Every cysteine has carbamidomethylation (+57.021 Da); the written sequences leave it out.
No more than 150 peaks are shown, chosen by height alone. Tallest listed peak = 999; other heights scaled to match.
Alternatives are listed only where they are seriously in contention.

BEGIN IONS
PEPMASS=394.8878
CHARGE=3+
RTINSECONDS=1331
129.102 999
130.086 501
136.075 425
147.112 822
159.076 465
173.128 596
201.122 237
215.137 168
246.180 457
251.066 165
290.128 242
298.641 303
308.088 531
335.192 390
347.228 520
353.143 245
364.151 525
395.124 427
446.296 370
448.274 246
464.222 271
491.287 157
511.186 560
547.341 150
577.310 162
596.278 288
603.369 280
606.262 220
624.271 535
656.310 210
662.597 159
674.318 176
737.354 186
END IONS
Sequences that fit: {"SGGHGDLLVTVK": "99%"}
Elemental formula: C51H87N15O17
Precursor error: +1.0 ppm
Matched intensity: 48%
Cleavages seen: 7 of 11
Organism: Mycolicibacterium smegmatis
Peak labels: 147.112 -> y1, 246.180 -> y2, 347.228 -> y3, 446.296 -> y4, 491.287 -> y9++, 511.186 -> b6, 624.271 -> b7, 737.354 -> b8, 129.102 -> y1-H2O, 130.086 -> y1-NH3, 215.137 -> y4-NH3++, 606.262 -> b7-H2O, 596.278 -> a7

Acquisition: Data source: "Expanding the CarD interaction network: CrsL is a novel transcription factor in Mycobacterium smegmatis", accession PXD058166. Biological source: Mycolicibacterium smegmatis. Sample conditions: material: cells; genotype: ApeB-FLAG; treatment: anhydrotetracycline induction; dose: 10 ng/mL anhydrotetracycline; time: stationary phase (24 h); medium: Middlebrook 7H9 with 0.2% glycerol and 0.05% Tween 80; extract: anti-FLAG immunoprecipitation eluate. The digest was prepared with trypsin. Spectra were acquired by HCD fragmentation; the instrument was Orbitrap Fusion Lumos.